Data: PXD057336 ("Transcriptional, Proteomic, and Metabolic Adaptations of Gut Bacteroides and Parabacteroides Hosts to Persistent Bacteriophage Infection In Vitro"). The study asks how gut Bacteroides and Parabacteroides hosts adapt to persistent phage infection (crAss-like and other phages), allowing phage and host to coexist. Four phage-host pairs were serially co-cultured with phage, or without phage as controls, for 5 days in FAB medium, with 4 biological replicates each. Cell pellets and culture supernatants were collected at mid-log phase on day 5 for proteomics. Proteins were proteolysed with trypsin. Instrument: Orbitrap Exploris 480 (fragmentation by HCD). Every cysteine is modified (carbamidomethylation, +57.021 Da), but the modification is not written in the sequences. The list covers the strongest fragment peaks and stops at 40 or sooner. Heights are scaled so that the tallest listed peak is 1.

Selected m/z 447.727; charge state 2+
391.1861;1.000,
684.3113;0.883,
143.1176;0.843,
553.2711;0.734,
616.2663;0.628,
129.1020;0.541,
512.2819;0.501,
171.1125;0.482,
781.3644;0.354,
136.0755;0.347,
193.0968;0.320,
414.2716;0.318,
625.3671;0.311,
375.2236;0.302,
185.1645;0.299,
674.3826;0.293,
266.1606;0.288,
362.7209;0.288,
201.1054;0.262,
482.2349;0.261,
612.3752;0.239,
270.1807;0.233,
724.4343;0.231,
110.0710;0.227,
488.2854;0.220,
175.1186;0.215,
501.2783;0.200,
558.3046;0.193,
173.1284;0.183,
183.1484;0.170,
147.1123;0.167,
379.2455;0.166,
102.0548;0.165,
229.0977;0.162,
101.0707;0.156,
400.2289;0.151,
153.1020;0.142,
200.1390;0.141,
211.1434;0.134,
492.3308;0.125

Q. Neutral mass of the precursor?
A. In daltons, 893.439, from (m/z − 1.00728) × 2.

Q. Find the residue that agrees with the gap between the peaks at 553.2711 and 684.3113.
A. Gap: 131.0402 | Match: methionine (M) | Residue mass: 131.0405

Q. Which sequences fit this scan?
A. LPMAYSGR
ID confidence: 0.99

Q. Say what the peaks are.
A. [(136.0755, "imm Y"), (175.1186, "y1"), (183.1484, "a2"), (211.1434, "b2"), (391.1861, "y7²⁺"), (482.2349, "y4"), (553.2711, "y5"), (684.3113, "y6"), (781.3644, "y7")]